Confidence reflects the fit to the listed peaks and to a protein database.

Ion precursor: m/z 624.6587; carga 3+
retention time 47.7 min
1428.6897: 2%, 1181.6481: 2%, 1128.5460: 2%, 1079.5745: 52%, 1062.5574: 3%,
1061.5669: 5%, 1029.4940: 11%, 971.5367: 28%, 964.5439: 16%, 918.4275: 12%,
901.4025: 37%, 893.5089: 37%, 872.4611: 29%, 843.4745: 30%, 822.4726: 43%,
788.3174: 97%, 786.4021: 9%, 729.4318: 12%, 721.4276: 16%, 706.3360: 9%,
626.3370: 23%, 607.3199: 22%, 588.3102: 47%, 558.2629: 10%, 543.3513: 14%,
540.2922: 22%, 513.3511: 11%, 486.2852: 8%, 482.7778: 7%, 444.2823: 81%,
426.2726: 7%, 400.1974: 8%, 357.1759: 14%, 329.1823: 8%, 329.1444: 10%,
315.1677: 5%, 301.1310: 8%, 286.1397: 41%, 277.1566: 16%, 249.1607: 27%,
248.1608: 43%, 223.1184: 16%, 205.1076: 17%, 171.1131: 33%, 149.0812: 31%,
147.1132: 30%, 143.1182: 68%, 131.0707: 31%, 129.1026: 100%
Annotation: 147.1132 y1 +K, 248.1608 y2 +T, 444.2823 y4 +PV, 543.3513 y5 +V, 729.4318 y6 +W, 843.4745 y7 +N, 486.2852 y8++ +K, 558.2629 b6, 788.3174 b8 +DD, 901.4025 b9 +L, 1029.4940 b10 +K, 1428.6897 b13 +NWV, 129.1026 y1-H2O, 426.2726 y4-H2O, 706.3360 b13-NH3++, 400.1974 internal NWV
Ranking:
1. GRGSAEDDLKNWVPVTK - near certain, 99%
Molecular formula: C81H130N24O27 | Theoretical neutral mass: 1870.9537 Da | Precursor error: +0.3 ppm | Share of listed intensity explained: 41% | Backbone bonds with an ion: 9 of 16 | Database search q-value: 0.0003 | Source protein: Small ribosomal subunit protein uS5 (PF3D7_1447000, Q8IL02) | Taxon: Plasmodium falciparum | Measured neutral mass: 1870.954 Da

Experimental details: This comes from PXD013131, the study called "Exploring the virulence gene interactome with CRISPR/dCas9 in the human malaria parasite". The origin of the sample is Plasmodium falciparum 3D7. Sample details: strain: 3D7. Digestion of the proteins employed trypsin. Instrument: Q Exactive HF-X (fragmentation by HCD).